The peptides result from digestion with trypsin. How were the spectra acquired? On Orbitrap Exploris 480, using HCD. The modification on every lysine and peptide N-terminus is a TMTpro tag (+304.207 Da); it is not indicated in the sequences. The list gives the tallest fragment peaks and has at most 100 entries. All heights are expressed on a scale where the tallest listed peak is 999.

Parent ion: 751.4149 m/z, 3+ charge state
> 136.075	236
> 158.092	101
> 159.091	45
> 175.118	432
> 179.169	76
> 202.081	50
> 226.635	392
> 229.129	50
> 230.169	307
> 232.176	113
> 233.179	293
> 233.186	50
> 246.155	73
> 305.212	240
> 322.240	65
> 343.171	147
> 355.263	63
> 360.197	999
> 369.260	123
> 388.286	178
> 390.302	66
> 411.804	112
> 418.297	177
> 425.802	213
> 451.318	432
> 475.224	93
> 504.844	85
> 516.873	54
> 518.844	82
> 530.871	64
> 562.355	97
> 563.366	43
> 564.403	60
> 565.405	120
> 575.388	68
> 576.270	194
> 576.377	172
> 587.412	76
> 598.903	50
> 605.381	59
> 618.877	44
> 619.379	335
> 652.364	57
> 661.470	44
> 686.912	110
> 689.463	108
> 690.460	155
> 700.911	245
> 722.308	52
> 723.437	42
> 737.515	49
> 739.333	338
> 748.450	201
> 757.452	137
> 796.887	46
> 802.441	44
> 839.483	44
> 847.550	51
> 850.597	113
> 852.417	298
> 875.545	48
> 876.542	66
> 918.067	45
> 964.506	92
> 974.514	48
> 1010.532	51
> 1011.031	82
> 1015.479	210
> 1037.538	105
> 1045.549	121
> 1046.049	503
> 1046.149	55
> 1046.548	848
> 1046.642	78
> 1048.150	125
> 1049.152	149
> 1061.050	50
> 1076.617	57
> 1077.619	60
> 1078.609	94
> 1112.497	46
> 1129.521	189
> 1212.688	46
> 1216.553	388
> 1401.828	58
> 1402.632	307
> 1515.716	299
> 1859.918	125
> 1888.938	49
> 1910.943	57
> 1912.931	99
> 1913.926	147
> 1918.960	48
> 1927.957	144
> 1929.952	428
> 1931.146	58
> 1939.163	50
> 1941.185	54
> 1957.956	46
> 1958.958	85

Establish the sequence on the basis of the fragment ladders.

Precursor: m/z 751.4149; charge: 3+; neutral mass: 2251.223 Da.

The y series goes from the C-terminus, and its starting value is water plus a proton (19.018):
y1 175.118: +156.100 = R
y2 246.155: +71.037 = A
y3 360.197: +114.042 = N
y4 475.224: +115.027 = D
y5 576.270: +101.046 = T
y6 739.333: +163.063 = Y
y7 852.417: +113.084 = L/I
y8 1015.479: +163.062 = Y
y9 1129.521: +114.042 = N
y10 1216.553: +87.032 = S
y11 1402.632: +186.079 = W
y12 1515.716: +113.084 = L/I
Subtracting the last y ion from MH+: 736.51 = K(+304.21) with the terminal +304.21

Series: b; read from: N-terminus; start: a proton (1.007):
b1 737.515: +736.508 = K(+304.21) with the terminal +304.21
b2 850.597: +113.082 = L/I

Match = KLWSNYLYTDNAR, mass (calc.) = 2251.225 Da. Note that the steps do not separate L from I.

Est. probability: 0.99
Fragment assignments: 136.075 = Y immonium; 158.092 = y1-17; 159.091 = W immonium; 175.118 = y1; 202.081 = int(SN); 229.129 = y2-17; 246.155 = y2; 305.212 = intact tag; 343.171 = y3-17; 360.197 = y3; 369.260 = b1^2; 425.802 = b2^2; 475.224 = y4; 518.844 = b3^2; 562.355 = b4^2; 576.270 = y5; 619.379 = b5^2; 700.911 = b6^2; 722.308 = y6-17; 737.515 = b1; 739.333 = y6; 748.450 = b7-18^2; 757.452 = b7^2; 850.597 = b2; 852.417 = y7; 1015.479 = y8; 1112.497 = y9-17; 1129.521 = y9; 1216.553 = y10; 1402.632 = y11; 1515.716 = y12